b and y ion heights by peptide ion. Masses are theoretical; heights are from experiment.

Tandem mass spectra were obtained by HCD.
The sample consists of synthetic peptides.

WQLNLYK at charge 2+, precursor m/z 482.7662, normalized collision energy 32
m/z 818.420, rel_int 2, ion b6
m/z 778.446, rel_int 55, ion y6
m/z 655.356, rel_int 4, ion b5
m/z 650.387, rel_int 100, ion y5
m/z 542.272, rel_int 3, ion b4
m/z 537.303, rel_int 33, ion y4
m/z 428.229, rel_int 4, ion b3
m/z 423.260, rel_int 25, ion y3
m/z 315.145, rel_int 25, ion b2
m/z 310.176, rel_int 71, ion y2
m/z 147.113, rel_int 40, ion y1

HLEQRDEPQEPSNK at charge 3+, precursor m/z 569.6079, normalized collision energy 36
m/z 1262.576, rel_int 20, ion b10
m/z 1133.533, rel_int 12, ion b9
m/z 1005.475, rel_int 2, ion b8
m/z 928.437, rel_int 2, ion y8
m/z 908.422, rel_int 33, ion b7
m/z 799.394, rel_int 19, ion y7
m/z 785.379, rel_int 32, ion y13^2
m/z 780.856, rel_int 5, ion b13^2
m/z 779.379, rel_int 14, ion b6
m/z 728.837, rel_int 27, ion y12^2
m/z 723.834, rel_int 10, ion b12^2
m/z 702.342, rel_int 2, ion y6
m/z 680.318, rel_int 11, ion b11^2
m/z 664.315, rel_int 11, ion y11^2
m/z 631.792, rel_int 100, ion b10^2
m/z 574.283, rel_int 6, ion y5
m/z 567.270, rel_int 88, ion b9^2
m/z 508.251, rel_int 4, ion b4
m/z 503.241, rel_int 20, ion b8^2
m/z 454.715, rel_int 43, ion b7^2
m/z 445.241, rel_int 78, ion y4
m/z 400.201, rel_int 6, ion y7^2
m/z 390.193, rel_int 18, ion b6^2
m/z 380.193, rel_int 8, ion b3
m/z 348.188, rel_int 18, ion y3
m/z 332.680, rel_int 2, ion b5^2
m/z 261.156, rel_int 36, ion y2
m/z 251.150, rel_int 94, ion b2
m/z 147.113, rel_int 31, ion y1

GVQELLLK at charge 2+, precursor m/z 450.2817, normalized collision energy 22
m/z 753.451, rel_int 3, ion b7
m/z 743.466, rel_int 100, ion y6
m/z 640.366, rel_int 4, ion b6
m/z 615.408, rel_int 28, ion y5
m/z 527.282, rel_int 2, ion b5
m/z 486.365, rel_int 7, ion y4
m/z 421.771, rel_int 4, ion y7^2
m/z 414.198, rel_int 2, ion b4
m/z 373.281, rel_int 8, ion y3
m/z 372.237, rel_int 45, ion y6^2
m/z 285.156, rel_int 8, ion b3
m/z 260.197, rel_int 13, ion y2
m/z 243.686, rel_int 1, ion y4^2
m/z 157.097, rel_int 42, ion b2
m/z 147.113, rel_int 10, ion y1

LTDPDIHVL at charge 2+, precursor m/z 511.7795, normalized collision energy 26
m/z 909.468, rel_int 38, ion y8
m/z 891.457, rel_int 4, ion b8
m/z 808.420, rel_int 84, ion y7
m/z 792.389, rel_int 3, ion b7
m/z 693.393, rel_int 100, ion y6
m/z 655.330, rel_int 1, ion b6
m/z 596.340, rel_int 5, ion y5
m/z 542.246, rel_int 2, ion b5
m/z 481.313, rel_int 14, ion y4
m/z 455.237, rel_int 3, ion y8^2
m/z 446.232, rel_int 3, ion b8^2
m/z 404.714, rel_int 16, ion y7^2
m/z 396.698, rel_int 4, ion b7^2
m/z 368.229, rel_int 19, ion y3
m/z 347.200, rel_int 18, ion y6^2
m/z 330.166, rel_int 17, ion b3
m/z 231.170, rel_int 3, ion y2
m/z 215.139, rel_int 51, ion b2
m/z 132.102, rel_int 4, ion y1

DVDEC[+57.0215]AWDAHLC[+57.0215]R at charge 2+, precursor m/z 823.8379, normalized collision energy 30
m/z 1432.573, rel_int 25, ion y11
m/z 1317.546, rel_int 16, ion y10
m/z 1312.526, rel_int 2, ion b11
m/z 1199.442, rel_int 15, ion b10
m/z 1188.504, rel_int 57, ion y9
m/z 1062.383, rel_int 5, ion b9
m/z 1028.473, rel_int 83, ion y8
m/z 991.346, rel_int 2, ion b8
m/z 957.436, rel_int 100, ion y7
m/z 876.319, rel_int 6, ion b7
m/z 771.357, rel_int 96, ion y6
m/z 766.324, rel_int 12, ion y12^2
m/z 716.790, rel_int 56, ion y11^2
m/z 690.240, rel_int 18, ion b6
m/z 659.277, rel_int 28, ion y10^2
m/z 656.330, rel_int 84, ion y5
m/z 619.203, rel_int 10, ion b5
m/z 594.755, rel_int 34, ion y9^2
m/z 585.293, rel_int 51, ion y4
m/z 514.740, rel_int 7, ion y8^2
m/z 479.222, rel_int 6, ion y7^2
m/z 459.172, rel_int 26, ion b4
m/z 448.234, rel_int 42, ion y3
m/z 335.150, rel_int 37, ion y2
m/z 330.130, rel_int 44, ion b3
m/z 215.103, rel_int 36, ion b2
m/z 175.119, rel_int 16, ion y1

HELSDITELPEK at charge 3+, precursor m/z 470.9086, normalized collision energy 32
m/z 925.426, rel_int 3, ion b8
m/z 829.467, rel_int 1, ion y7
m/z 796.384, rel_int 2, ion b7
m/z 716.383, rel_int 42, ion y6
m/z 695.336, rel_int 19, ion b6
m/z 615.335, rel_int 23, ion y5
m/z 582.252, rel_int 100, ion b5
m/z 486.292, rel_int 31, ion y4
m/z 467.225, rel_int 6, ion b4
m/z 398.695, rel_int 6, ion b7^2
m/z 380.193, rel_int 10, ion b3
m/z 373.208, rel_int 89, ion y3
m/z 358.695, rel_int 3, ion y6^2
m/z 348.172, rel_int 1, ion b6^2
m/z 276.155, rel_int 7, ion y2
m/z 267.109, rel_int 29, ion b2
m/z 243.650, rel_int 1, ion y4^2
m/z 187.108, rel_int 8, ion y3^2
m/z 147.113, rel_int 12, ion y1